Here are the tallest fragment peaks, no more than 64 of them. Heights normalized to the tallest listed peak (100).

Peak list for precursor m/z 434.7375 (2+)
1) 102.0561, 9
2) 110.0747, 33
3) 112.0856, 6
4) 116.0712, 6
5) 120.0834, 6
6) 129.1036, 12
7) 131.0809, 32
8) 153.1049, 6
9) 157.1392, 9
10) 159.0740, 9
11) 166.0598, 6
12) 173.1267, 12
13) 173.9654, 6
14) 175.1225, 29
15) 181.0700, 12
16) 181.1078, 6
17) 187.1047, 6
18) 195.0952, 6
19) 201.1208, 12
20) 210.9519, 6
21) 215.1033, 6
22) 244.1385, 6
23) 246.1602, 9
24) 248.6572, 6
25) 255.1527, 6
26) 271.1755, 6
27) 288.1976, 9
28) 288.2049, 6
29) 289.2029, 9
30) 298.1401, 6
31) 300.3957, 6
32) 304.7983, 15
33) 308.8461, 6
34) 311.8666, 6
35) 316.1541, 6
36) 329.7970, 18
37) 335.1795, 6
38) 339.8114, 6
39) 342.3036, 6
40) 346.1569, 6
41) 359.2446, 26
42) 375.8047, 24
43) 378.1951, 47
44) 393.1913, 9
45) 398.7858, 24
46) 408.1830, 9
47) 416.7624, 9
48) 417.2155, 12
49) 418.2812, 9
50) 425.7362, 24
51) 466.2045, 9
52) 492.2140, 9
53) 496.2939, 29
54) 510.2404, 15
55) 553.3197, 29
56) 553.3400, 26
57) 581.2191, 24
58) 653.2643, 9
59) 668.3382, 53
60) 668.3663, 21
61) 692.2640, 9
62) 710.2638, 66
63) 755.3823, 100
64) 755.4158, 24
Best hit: LSDGHLAR [confident]
Formula: C36H61N13O12
Neutral mass: 867.460 Da
Identified fragments:
1) 102.0561, 9 = none
2) 110.0747, 33 = none
3) 112.0856, 6 = none
4) 116.0712, 6 = none
5) 120.0834, 6 = none
6) 129.1036, 12 = none
7) 131.0809, 32 = none
8) 153.1049, 6 = none
9) 157.1392, 9 = none
10) 159.0740, 9 = none
11) 166.0598, 6 = none
12) 173.1267, 12 = a2
13) 173.9654, 6 = none
14) 175.1225, 29 = none
15) 181.0700, 12 = none
16) 181.1078, 6 = none
17) 187.1047, 6 = none
18) 195.0952, 6 = none
19) 201.1208, 12 = b2
20) 210.9519, 6 = none
21) 215.1033, 6 = none
22) 244.1385, 6 = none
23) 246.1602, 9 = y2
24) 248.6572, 6 = y4++
25) 255.1527, 6 = none
26) 271.1755, 6 = none
27) 288.1976, 9 = none
28) 288.2049, 6 = none
29) 289.2029, 9 = none
30) 298.1401, 6 = b3-H2O
31) 300.3957, 6 = none
32) 304.7983, 15 = none
33) 308.8461, 6 = none
34) 311.8666, 6 = none
35) 316.1541, 6 = b3
36) 329.7970, 18 = none
37) 335.1795, 6 = none
38) 339.8114, 6 = none
39) 342.3036, 6 = none
40) 346.1569, 6 = none
41) 359.2446, 26 = y3
42) 375.8047, 24 = none
43) 378.1951, 47 = y7++
44) 393.1913, 9 = none
45) 398.7858, 24 = none
46) 408.1830, 9 = none
47) 416.7624, 9 = none
48) 417.2155, 12 = none
49) 418.2812, 9 = none
50) 425.7362, 24 = prec-H2O++
51) 466.2045, 9 = none
52) 492.2140, 9 = b5-H2O
53) 496.2939, 29 = y4
54) 510.2404, 15 = b5
55) 553.3197, 29 = y5
56) 553.3400, 26 = none
57) 581.2191, 24 = none
58) 653.2643, 9 = none
59) 668.3382, 53 = y6
60) 668.3663, 21 = none
61) 692.2640, 9 = none
62) 710.2638, 66 = none
63) 755.3823, 100 = y7
64) 755.4158, 24 = none

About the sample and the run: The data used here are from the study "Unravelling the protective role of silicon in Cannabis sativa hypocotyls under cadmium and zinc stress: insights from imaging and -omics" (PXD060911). Origin (species): Cannabis sativa. Conditions of this sample: material: hypocotyl; treatment: cadmium + silicon. Proteolysis: trypsin. Mass spectrometer TripleTOF 6600, fragmentation CID.